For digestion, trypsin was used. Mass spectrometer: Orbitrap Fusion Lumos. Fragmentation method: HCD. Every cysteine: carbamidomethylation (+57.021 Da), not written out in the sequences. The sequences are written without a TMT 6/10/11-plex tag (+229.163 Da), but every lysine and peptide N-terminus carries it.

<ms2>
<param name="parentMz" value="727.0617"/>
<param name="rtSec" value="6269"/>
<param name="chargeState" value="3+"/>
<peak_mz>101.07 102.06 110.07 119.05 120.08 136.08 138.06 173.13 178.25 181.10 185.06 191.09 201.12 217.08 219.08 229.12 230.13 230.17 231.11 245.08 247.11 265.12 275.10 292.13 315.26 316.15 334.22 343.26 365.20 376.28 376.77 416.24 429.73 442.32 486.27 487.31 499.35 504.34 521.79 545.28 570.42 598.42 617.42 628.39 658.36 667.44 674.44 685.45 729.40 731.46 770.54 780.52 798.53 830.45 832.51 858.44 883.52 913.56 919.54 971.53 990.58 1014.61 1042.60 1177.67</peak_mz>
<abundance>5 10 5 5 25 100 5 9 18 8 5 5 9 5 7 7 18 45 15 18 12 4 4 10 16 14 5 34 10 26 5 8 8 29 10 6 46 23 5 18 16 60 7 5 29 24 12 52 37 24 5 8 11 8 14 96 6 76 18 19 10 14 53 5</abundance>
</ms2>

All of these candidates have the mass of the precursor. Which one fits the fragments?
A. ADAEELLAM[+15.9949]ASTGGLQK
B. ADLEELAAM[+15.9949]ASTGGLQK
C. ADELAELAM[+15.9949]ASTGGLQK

Option C: ADELAELAM[+15.9949]ASTGGLQK.

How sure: firm, 99%
Explained peaks: 858.44: b6, 230.17: tag ion, 729.40: b5, 658.36: b4, 376.28: y1, 731.46: y5, 504.34: y2, 971.53: b7, 919.54: y7, 545.28: b3, 832.51: y6, 674.44: y4, 102.06: imm(E), 990.58: y8, 830.45: a6, 416.24: b2, 617.42: y3, 487.31: y2-NH3, 101.07: imm(Q)